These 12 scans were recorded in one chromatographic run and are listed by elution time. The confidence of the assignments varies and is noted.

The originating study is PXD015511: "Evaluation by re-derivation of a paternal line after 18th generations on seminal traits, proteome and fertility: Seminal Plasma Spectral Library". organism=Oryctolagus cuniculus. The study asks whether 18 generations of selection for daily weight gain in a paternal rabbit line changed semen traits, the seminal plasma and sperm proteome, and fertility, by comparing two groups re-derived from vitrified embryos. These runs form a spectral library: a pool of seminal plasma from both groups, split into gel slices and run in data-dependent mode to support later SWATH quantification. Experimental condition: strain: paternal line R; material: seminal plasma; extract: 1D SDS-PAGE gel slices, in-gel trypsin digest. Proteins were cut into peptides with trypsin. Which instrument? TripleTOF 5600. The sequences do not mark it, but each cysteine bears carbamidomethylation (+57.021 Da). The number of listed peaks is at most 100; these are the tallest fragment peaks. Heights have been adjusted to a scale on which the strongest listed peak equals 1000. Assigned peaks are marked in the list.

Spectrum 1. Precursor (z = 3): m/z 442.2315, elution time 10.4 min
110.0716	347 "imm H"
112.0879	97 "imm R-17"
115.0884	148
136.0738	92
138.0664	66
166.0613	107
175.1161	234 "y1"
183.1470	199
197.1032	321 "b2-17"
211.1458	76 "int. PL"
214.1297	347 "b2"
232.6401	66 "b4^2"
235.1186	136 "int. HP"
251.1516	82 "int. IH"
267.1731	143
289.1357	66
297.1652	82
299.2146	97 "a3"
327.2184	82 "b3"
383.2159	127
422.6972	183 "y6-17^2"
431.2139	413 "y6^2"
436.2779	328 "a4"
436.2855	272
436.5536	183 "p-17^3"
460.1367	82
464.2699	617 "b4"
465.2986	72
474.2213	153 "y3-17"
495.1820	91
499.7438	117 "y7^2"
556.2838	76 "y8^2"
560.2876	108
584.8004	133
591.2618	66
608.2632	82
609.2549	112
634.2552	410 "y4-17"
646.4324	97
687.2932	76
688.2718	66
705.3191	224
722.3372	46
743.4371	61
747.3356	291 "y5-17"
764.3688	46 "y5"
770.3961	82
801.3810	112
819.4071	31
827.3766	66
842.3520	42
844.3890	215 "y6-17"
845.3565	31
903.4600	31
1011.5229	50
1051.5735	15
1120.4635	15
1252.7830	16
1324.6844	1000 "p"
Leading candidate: GRIHPLCCRR
How sure: probable
Share of listed intensity explained: 66%
Bond coverage: 5 of 9

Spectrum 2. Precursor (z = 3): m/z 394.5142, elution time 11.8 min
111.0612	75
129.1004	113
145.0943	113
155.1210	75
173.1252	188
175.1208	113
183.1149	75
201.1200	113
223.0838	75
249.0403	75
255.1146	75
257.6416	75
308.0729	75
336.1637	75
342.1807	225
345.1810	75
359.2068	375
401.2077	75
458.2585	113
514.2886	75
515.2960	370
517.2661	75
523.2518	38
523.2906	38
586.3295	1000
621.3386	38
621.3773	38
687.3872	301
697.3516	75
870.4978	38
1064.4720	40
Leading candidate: unidentified

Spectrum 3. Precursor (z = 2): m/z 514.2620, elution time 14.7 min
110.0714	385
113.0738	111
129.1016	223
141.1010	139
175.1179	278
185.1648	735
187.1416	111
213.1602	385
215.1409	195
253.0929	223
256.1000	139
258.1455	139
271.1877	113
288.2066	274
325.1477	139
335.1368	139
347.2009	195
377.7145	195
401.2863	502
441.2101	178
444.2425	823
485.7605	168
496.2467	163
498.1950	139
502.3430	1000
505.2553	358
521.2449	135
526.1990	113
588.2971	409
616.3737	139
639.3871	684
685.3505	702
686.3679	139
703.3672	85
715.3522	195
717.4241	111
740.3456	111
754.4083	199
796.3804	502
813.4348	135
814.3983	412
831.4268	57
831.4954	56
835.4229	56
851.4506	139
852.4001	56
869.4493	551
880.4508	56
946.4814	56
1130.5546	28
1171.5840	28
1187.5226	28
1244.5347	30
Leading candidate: no reliable match

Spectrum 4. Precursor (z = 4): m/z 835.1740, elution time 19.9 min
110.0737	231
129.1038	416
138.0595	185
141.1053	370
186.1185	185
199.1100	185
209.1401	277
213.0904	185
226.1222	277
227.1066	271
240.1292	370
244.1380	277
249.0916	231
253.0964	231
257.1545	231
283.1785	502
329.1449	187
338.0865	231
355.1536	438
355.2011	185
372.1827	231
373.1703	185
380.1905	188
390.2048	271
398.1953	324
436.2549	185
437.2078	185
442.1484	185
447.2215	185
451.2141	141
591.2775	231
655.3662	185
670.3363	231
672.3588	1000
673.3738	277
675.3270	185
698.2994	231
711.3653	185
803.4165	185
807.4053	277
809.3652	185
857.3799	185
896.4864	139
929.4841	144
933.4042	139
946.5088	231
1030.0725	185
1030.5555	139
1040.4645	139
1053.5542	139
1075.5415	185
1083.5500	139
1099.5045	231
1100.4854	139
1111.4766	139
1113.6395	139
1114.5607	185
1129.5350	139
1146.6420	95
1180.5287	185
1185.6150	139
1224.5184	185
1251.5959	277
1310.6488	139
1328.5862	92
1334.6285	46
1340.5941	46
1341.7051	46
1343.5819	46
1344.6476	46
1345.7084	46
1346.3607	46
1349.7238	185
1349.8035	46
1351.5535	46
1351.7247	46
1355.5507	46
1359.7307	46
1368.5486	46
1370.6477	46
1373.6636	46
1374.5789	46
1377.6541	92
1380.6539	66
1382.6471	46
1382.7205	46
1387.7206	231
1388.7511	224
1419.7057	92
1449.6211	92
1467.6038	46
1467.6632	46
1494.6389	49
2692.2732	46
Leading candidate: unknown

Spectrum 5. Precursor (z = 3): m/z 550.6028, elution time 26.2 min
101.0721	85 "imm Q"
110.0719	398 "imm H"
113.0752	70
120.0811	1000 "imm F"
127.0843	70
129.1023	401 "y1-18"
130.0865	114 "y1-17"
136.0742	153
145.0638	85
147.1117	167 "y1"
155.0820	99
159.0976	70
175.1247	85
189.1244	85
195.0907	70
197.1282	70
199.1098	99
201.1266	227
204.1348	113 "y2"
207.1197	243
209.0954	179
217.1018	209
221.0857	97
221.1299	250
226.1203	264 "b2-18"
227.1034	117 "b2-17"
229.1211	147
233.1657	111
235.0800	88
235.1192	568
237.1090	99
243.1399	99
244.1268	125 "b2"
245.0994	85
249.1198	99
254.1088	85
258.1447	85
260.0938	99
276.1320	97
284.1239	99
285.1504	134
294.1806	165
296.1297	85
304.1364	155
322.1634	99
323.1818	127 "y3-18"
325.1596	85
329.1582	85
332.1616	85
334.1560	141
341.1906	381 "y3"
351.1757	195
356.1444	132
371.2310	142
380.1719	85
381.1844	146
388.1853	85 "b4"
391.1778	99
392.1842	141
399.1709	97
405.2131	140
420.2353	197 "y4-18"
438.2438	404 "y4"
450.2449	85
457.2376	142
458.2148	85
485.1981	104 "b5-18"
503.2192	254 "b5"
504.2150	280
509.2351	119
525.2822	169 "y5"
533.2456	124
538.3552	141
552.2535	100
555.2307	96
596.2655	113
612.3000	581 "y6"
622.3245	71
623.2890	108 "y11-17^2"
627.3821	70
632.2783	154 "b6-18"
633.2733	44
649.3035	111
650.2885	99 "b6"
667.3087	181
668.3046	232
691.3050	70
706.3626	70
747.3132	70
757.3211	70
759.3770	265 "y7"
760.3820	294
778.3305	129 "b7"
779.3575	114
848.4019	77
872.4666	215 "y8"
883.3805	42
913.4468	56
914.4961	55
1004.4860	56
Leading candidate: DKSGDFQLFSSPHGK
How sure: secure
Share of listed intensity explained: 40%
Bond coverage: 12 of 14

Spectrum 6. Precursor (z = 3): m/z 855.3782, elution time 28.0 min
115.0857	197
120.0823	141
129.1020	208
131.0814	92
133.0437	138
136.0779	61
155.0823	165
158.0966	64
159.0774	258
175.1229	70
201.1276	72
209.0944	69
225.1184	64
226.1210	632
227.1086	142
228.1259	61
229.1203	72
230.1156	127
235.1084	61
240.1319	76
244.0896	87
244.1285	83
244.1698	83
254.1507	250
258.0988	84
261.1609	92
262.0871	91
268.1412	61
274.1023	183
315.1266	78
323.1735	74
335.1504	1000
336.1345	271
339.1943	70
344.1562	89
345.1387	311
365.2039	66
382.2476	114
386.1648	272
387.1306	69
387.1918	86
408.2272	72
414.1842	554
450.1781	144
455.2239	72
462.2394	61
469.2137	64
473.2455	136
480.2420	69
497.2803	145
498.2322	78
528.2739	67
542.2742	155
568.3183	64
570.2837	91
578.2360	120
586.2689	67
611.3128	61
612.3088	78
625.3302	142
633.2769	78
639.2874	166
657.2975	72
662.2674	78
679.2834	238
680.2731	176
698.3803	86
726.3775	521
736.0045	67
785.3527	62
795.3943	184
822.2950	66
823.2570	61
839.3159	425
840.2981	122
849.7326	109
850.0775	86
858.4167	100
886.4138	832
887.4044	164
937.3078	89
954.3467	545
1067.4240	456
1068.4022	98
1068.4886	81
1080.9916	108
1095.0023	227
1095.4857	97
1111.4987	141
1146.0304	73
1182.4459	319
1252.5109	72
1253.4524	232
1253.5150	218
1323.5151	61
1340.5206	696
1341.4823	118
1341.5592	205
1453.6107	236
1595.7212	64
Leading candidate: no confident match

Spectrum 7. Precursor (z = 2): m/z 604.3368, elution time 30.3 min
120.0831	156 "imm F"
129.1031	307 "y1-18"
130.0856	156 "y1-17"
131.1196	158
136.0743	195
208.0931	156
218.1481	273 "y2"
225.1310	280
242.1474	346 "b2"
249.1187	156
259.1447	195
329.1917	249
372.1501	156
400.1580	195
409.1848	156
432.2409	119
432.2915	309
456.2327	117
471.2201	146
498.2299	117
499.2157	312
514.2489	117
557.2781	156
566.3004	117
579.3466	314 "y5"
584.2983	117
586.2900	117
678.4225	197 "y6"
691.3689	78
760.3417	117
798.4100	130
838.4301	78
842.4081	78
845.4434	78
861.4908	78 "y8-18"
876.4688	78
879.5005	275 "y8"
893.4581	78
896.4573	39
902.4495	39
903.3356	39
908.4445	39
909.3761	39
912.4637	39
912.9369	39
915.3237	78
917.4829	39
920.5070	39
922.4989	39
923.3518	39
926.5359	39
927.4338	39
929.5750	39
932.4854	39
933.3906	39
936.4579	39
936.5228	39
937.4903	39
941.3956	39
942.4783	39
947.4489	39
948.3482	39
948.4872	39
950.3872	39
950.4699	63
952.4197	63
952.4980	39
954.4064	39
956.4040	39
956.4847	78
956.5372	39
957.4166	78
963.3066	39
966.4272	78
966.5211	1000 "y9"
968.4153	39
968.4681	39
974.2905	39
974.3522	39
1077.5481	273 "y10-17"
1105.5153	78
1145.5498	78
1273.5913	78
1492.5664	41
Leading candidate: LQSSNVFTIAK
How sure: favoured

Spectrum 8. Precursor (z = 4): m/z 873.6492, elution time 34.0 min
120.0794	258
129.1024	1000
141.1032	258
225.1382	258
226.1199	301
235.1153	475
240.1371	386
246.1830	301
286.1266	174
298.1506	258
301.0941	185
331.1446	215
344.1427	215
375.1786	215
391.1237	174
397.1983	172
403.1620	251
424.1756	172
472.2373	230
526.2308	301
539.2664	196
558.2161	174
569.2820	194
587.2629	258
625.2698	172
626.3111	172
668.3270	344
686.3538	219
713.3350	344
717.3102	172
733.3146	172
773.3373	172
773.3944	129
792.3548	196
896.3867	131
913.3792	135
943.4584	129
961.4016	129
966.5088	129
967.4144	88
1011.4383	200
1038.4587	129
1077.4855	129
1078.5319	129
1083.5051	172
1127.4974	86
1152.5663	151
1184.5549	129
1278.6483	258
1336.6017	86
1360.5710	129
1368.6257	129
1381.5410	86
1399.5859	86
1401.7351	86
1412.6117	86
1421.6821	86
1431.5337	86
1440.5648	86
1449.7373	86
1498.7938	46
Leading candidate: unknown

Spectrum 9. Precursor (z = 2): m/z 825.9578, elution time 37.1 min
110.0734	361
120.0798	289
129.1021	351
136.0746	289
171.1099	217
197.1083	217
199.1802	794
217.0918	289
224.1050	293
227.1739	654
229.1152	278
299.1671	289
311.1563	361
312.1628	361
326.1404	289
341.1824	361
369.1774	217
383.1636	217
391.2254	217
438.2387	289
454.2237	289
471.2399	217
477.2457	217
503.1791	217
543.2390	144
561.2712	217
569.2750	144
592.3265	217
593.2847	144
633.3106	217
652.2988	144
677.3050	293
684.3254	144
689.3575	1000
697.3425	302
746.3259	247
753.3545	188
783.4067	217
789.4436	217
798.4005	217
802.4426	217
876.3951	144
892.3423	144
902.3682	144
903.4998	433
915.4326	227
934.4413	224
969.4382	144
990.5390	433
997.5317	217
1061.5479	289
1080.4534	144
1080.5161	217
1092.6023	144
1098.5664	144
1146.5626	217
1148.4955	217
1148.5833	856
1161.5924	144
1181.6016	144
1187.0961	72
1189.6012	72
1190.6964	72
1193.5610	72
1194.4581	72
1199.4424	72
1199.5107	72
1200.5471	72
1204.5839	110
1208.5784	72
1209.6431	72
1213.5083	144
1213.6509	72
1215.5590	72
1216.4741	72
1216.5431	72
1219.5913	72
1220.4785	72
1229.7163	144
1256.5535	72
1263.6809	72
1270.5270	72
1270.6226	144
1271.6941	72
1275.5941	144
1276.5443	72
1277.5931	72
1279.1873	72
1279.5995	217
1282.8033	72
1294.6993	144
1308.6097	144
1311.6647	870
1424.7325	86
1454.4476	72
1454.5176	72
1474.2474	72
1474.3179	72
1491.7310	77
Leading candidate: no peptide assigned

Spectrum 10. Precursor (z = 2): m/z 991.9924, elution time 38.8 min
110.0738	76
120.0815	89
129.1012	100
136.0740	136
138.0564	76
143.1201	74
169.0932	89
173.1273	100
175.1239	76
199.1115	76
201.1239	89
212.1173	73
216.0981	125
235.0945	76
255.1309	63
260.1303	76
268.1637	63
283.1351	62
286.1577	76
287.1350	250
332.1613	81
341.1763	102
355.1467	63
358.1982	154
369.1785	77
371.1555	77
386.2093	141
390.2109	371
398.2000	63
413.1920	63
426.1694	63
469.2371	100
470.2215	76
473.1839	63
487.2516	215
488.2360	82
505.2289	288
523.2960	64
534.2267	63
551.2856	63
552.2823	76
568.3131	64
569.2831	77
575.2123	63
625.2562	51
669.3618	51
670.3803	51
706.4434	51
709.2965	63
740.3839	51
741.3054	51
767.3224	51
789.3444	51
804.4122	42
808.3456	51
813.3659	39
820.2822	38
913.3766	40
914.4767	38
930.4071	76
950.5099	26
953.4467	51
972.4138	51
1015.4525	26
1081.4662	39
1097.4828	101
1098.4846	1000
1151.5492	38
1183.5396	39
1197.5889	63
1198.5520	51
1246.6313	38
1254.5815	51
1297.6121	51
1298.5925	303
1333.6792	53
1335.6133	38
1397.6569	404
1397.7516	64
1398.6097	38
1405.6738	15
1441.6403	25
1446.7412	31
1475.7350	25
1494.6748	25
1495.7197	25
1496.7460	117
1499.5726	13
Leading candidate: unidentified

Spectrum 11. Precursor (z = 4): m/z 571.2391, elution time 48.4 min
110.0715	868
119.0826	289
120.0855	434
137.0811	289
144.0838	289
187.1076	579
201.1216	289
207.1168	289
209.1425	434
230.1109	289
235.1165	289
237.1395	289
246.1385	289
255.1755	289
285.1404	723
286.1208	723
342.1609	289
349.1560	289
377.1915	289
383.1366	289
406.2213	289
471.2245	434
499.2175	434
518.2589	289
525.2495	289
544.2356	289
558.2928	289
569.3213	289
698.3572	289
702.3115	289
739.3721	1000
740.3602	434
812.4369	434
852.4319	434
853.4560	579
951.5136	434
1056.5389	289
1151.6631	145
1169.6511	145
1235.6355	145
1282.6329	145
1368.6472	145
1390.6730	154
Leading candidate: unassigned

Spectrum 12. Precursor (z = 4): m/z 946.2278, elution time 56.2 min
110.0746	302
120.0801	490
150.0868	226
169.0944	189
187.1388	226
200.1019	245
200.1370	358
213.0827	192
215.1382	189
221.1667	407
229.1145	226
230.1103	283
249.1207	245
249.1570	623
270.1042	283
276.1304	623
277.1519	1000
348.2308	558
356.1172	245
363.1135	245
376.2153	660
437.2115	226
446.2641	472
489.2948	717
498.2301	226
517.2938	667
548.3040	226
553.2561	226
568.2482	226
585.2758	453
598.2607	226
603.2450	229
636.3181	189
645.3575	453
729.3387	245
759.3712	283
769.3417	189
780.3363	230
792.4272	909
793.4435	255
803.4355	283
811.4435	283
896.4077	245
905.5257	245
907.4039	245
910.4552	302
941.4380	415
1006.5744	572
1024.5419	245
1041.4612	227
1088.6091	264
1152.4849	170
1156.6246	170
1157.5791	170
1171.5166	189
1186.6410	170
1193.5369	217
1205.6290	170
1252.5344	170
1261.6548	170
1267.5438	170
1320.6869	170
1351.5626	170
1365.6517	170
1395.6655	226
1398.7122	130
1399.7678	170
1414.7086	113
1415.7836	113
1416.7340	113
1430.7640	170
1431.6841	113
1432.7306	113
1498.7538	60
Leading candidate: not identified